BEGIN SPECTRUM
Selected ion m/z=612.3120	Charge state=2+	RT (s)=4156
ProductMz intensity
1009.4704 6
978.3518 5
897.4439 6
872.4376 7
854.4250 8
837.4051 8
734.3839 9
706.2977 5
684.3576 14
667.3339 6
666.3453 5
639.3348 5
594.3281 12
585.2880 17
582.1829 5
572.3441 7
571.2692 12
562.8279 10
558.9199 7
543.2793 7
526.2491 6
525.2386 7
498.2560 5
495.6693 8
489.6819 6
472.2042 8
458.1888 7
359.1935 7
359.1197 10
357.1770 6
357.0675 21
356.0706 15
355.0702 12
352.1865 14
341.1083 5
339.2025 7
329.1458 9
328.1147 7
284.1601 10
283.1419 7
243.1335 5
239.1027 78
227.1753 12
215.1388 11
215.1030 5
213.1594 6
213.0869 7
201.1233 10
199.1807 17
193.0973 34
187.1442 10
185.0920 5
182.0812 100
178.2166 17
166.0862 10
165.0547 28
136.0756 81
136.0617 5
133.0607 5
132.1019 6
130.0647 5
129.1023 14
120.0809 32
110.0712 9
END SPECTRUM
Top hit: LLENDVSTLGY, secure
PTMs: none; Molecular formula: C54H86N12O20; Theoretical neutral mass: 1222.6081 Da; Precursor error: +1.1 ppm; Matched intensity: 53%; Bond coverage: 6 of 10; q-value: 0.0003; Protein match: E3 ubiquitin-protein ligase HUWE1 (HUWE1, Q7Z6Z7)
Assigned peaks:
- y(1), 182.0812
- y(2), 239.1027
- y(3), 352.1865
- y(6), 639.3348
- b(2), 227.1753
- b(5), 585.2880
- b(6), 684.3576
- b(8), 872.4376
- b(6)-H2O, 666.3453
- b(6)-NH3, 667.3339
- b(8)-H2O, 854.4250
- a(2), 199.1807
- TL-CO internal, 187.1442
- DV internal, 215.1030
- TL internal, 215.1388
- LE internal, 243.1335
- NDV internal, 329.1458
- END-H2O internal, 341.1083
- LEN internal, 357.1770
- END internal, 359.1197
- STLG internal, 359.1935
- ENDV internal, 458.1888
- LEND internal, 472.2042
- immonium Y, 136.0756

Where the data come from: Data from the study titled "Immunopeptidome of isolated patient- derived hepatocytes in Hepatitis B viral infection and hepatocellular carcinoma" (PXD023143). Origin (species): Homo sapiens. Experimental condition: extract: HLA-I bound peptides (immunoprecipitation). No protease was added before measurement. Measured on Orbitrap Fusion Lumos (HCD).